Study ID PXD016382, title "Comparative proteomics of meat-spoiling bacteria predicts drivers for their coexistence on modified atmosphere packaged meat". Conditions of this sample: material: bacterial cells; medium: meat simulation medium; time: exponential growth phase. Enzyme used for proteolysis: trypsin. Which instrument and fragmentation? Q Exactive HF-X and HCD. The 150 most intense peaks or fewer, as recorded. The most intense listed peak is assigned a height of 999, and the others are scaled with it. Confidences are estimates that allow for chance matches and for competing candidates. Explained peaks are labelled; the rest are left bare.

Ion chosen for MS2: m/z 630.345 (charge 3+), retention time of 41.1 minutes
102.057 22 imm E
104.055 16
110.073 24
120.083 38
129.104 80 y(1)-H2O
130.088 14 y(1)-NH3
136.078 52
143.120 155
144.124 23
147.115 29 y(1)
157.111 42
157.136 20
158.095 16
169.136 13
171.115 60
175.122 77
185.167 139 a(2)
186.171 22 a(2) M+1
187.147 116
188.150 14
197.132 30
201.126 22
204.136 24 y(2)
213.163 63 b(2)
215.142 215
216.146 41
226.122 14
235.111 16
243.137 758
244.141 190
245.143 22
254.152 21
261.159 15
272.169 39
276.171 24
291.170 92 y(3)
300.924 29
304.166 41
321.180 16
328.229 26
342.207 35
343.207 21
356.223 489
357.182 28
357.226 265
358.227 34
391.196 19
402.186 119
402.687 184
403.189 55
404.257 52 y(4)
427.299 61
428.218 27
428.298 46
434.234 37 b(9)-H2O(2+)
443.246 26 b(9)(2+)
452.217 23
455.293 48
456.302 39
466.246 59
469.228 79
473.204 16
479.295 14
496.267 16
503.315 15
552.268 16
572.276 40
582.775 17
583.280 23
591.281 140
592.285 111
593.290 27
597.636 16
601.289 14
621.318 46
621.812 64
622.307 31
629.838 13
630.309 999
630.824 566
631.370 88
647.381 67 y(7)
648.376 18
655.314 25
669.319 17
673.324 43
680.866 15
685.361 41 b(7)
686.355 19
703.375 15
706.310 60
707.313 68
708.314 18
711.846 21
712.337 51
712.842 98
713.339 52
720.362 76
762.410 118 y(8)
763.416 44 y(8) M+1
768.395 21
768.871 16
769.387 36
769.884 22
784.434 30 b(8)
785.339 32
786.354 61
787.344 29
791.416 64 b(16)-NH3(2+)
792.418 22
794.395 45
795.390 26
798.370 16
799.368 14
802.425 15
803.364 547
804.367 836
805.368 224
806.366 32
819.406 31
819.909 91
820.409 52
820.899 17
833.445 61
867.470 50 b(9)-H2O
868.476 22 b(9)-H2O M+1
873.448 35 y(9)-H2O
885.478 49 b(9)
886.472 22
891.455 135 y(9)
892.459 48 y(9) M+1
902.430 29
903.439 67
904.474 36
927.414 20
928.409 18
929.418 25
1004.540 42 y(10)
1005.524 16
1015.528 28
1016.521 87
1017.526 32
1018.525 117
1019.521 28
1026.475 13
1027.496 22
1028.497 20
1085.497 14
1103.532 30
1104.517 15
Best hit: VIKDGGDVTLEDGSVISGK
P(correct): 99%
Other candidates: nothing close
Modified residues: none
Formula: C80H137N21O31
Monoisotopic mass: 1887.9789 Da
Share of listed intensity explained: 12%
Bond coverage: 11 of 18
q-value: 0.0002
Species: Brochothrix thermosphacta
Likely interfering peptide: RPPDLPDYMR (2+), giving 175.122 y(1), 466.246 b(4), 469.228 y(3), 794.395 y(6), 1103.532 y(9)